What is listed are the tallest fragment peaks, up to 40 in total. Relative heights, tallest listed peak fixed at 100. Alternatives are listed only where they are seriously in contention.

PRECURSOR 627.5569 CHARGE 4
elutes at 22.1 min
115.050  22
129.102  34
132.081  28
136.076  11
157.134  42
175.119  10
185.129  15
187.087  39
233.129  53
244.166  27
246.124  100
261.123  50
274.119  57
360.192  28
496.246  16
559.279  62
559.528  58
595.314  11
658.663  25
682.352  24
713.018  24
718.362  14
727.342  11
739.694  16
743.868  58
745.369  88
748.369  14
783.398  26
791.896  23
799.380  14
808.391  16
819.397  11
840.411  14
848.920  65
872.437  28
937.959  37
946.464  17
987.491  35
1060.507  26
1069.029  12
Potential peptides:
1. SWPYVMKEPSNKNYTSYKER - almost certain
Molecular formula: C113H167N29O34S
Calculated monoisotopic mass: 2506.1951 Da
Precursor mass error: +1.4 ppm
Backbone bonds with an ion: 13 of 19
From protein: beta-galactosidase (Amuc_0824, B2UQC2)
Precursor neutral mass: 2506.198 Da
Peak assignments:
a2 246.124
y18 3+ 745.369
y18 4+ 559.279
y18 4+ iso1 559.528
y12 2+ 743.868
b2 274.119
int. PY-CO 233.129
int. PY 261.123
y15 2+ 937.959
y16 2+ 987.491
y14 2+ 872.437
int. PYV 360.192
y8 1060.507
y6 783.398
y16 3+ 658.663
y5 682.352
y17 3+ 713.018
y7 946.464
y13 2+ 808.391
y12 3+ 496.246
y13-H2O 2+ 799.380
int. PYVMKE 748.369
y17 2+ 1069.029
immonium Y 136.076
y4 595.314
y1 175.119

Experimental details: The sample analysed here came from Akkermansia muciniphila ATCC BAA-835. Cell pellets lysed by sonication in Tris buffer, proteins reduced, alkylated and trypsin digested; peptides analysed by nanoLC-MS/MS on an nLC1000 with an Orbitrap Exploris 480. Recorded for this sample: strain: MucT (ATCC BAA-835); material: cells; medium: basal medium; treatment: vehicle control; time: 21 h. Enzymatic digestion was performed using trypsin. Instrument = Orbitrap Exploris 480; fragmentation = HCD.